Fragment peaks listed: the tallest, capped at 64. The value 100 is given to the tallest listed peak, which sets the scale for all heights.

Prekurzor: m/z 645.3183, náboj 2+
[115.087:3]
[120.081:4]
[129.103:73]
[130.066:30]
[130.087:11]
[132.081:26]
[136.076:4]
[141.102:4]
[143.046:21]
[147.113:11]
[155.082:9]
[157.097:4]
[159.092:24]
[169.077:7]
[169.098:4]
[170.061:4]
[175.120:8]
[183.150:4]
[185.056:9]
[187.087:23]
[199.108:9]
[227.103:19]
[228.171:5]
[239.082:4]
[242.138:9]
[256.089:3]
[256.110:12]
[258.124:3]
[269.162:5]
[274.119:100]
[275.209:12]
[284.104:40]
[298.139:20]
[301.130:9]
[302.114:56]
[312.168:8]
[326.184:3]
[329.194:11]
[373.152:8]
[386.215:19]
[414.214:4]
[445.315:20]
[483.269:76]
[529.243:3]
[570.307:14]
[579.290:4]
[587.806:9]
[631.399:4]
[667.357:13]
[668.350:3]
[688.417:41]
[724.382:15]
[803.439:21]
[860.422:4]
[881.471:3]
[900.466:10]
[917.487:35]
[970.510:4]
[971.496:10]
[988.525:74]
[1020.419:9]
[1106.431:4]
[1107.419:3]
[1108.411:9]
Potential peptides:
1. DWANDGWGLKK	high, 99%
Mods: none | Formula: C59H84N16O17 | Mass error: +1.6 ppm | Matched intensity: 56% | Protein: Calnexin (CANX, P27824) | Residues: 449-459 | Order taken from the database: G8-L9
Fragment matches: y1 = 147.113, y2 = 275.209, y4 = 445.315, y5 = 631.399, y6 = 688.417, y7 = 803.439, y8 = 917.487, y9 = 988.525, y10^2 = 587.806, b2 = 302.114, b3 = 373.152, y1-18 = 129.103, y1-17 = 130.087, y8-17 = 900.466, y9-18 = 970.510, y9-17 = 971.496, y10-17^2 = 579.290, b2-18 = 284.104, a2 = 274.119, internal WA = 258.124, internal GWG = 301.130, internal GWGL = 414.214, imm. W = 159.092

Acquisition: This sample is of Homo sapiens origin. Fragmentation was carried out by HCD.